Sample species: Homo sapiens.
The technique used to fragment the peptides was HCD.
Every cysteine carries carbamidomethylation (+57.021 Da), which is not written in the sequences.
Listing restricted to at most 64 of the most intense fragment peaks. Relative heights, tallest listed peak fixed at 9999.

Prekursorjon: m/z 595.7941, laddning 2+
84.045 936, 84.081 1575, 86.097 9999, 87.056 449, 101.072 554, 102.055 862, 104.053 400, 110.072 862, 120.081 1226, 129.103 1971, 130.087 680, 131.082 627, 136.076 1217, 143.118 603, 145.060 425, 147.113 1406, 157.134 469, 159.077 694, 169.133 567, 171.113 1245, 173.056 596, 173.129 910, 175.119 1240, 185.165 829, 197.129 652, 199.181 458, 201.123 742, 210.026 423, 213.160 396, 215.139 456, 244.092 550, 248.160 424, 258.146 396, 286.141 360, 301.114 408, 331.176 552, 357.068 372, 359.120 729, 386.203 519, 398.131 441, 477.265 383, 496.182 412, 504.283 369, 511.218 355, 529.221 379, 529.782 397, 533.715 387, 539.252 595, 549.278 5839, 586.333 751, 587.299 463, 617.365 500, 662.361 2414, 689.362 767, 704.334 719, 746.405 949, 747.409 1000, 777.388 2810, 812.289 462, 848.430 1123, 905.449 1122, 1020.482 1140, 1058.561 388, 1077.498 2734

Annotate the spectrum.
86.10,immonium L/I
87.06,immonium N
136.08,immonium Y
143.12,a2
145.06,int(GN[Deamidated]-CO)
171.11,b2
173.06,int(GN[Deamidated])
175.12,y1
244.09,int(N[Deamidated]GA)
258.15,a3
286.14,b3
301.11,int(GN[Deamidated]GA)
359.12,int(N[Deamidated]GAD)
511.22,b6-H2O
529.22,b6
539.25,y10 2+
549.28,y4
662.36,y5
777.39,y6
848.43,y7
905.45,y8
1020.48,y9
1077.50,y10

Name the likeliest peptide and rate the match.
LGN[Deamidated]GADLPNYR, 99%

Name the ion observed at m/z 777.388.
m/z 777.388, ion y6, the last 6 residues (DLPNYR), charge 1+.

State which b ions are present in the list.
b2, b3 and b6.